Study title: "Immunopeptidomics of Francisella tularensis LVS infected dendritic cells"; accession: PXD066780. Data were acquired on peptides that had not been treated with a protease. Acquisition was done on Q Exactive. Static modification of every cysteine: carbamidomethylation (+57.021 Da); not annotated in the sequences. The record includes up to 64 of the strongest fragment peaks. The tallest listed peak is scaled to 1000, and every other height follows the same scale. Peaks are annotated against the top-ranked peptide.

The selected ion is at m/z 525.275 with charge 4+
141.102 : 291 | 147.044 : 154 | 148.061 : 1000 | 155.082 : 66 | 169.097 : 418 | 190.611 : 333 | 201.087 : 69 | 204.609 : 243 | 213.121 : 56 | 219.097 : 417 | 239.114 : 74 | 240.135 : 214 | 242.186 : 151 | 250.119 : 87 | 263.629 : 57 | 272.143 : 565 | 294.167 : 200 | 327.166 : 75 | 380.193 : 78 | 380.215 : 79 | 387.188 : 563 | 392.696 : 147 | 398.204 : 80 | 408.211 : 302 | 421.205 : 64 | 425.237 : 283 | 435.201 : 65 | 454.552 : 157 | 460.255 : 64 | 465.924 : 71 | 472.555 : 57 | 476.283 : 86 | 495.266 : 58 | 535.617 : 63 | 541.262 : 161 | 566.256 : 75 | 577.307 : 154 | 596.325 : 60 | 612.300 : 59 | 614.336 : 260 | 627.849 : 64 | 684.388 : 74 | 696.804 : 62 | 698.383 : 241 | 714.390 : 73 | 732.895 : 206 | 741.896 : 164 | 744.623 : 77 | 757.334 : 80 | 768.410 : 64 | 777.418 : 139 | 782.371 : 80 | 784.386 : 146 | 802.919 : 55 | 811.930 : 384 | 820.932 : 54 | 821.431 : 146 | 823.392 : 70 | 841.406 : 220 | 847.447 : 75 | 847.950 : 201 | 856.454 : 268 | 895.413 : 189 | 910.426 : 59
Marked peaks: int(PA-CO) at 141.102 | y1 at 148.061 | int(GP) at 155.082 | int(PA) at 169.097 | y2-H2O at 201.087 | y2 at 219.097 | int(APA) at 240.135 | b2 at 242.186 | int(PASA) at 327.166 | y4 at 387.188 | b15^3 at 465.924 | b13^2 at 614.336 | b15^2 at 698.383 | b16-H2O^2 at 732.895 | b16^2 at 741.896 | b17-H2O^2 at 768.410 | b17^2 at 777.418 | b18-H2O^2 at 811.930 | b18^2 at 820.932 | b19-H2O^2 at 847.447 | b19^2 at 856.454 | y11-H2O at 910.426
Ranked matches:
- IKADKADKAAASGPASASAPAAE: 90%
Mods: none
Theoretical neutral mass: 2097.0702 Da
Matched intensity: 49%
Bond coverage: 9 of 22
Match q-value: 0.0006
Organism: Mus musculus
Precursor neutral mass: 2097.071 Da
Order not shown by the fragments: I1-K2, A3-G13, P14-A15, P20-A21